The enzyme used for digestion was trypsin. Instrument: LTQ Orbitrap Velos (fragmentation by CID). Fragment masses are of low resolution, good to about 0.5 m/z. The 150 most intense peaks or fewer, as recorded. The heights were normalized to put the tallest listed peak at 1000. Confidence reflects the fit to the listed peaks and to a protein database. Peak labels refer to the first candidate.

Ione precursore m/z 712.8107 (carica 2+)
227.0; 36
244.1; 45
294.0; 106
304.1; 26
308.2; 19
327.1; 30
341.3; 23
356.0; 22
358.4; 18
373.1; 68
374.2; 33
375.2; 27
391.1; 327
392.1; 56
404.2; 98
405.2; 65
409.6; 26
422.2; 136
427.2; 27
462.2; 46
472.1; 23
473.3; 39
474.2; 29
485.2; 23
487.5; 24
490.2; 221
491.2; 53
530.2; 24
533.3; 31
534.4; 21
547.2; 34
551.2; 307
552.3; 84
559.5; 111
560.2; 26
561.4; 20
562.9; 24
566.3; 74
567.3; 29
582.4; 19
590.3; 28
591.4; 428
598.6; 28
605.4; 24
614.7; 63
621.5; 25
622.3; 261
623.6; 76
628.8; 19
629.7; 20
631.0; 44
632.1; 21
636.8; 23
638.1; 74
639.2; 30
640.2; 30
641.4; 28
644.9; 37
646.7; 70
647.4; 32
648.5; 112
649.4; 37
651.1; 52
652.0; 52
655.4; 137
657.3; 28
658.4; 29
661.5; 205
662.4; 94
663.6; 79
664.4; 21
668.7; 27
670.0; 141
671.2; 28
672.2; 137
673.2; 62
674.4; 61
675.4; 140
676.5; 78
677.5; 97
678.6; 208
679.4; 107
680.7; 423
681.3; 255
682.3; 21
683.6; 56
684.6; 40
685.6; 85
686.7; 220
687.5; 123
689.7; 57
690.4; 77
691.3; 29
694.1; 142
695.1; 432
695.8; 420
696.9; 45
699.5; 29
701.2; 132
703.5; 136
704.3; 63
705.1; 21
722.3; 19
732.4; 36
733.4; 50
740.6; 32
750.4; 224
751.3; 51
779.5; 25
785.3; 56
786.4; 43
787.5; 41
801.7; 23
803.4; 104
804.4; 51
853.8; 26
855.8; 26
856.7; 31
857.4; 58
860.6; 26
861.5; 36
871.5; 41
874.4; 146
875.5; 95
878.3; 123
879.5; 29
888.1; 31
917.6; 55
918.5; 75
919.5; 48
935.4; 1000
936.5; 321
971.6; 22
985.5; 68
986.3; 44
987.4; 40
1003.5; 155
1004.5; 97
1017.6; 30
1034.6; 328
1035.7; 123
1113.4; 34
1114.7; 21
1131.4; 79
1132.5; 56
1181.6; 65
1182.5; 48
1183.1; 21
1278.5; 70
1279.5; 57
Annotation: 422.2 -> y3+ +QM[Oxidation]K, 551.2 -> y4+ +E, 622.3 -> y5+ +A, 750.4 -> y6+ +Q, 878.3 -> y7+ +Q, 935.4 -> y8+ +G, 1034.6 -> y9+ +V, 1181.6 -> y10+ +M[Oxidation], 591.4 -> y10++, 655.4 -> y11++ +Q, 244.1 -> b2+ +DQ, 391.1 -> b3+ +M[Oxidation], 490.2 -> b4+ +V, 547.2 -> b5+ +G, 675.4 -> b6+ +Q, 803.4 -> b7+ +Q, 874.4 -> b8+ +A, 1003.5 -> b9+ +E, 1131.4 -> b10+ +Q, 1278.5 -> b11+ +M[Oxidation], 404.2 -> y3-H2O+, 533.3 -> y4-H2O+, 227.0 -> b2-NH3+, 373.1 -> b3-H2O+, 472.1 -> b4-H2O+, 530.2 -> b5-NH3+, 657.3 -> b6-H2O+, 785.3 -> b7-H2O+, 857.4 -> b8-NH3+, 985.5 -> b9-H2O+, 462.2 -> a4+, 392.1 -> b3+ 13C, 491.2 -> b4+ 13C, 552.3 -> y4+ 13C, 676.5 -> b6+ 13C, 751.3 -> y6+ 13C, 804.4 -> b7+ 13C, 875.5 -> b8+ 13C, 879.5 -> y7+ 13C, 936.5 -> y8+ 13C, 1004.5 -> b9+ 13C, 1035.7 -> y9+ 13C, 1132.5 -> b10+ 13C, 1182.5 -> y10+ 13C, 1279.5 -> b11+ 13C
Likeliest peptide: DQM[Oxidation]VGQQAEQM[Oxidation]K
Chance of being right: 99%
Elemental formula: C55H93N17O23S2; Precursor error: -0.2 ppm; Backbone bonds with an ion: 11 of 11; Observed mass: 1423.607 Da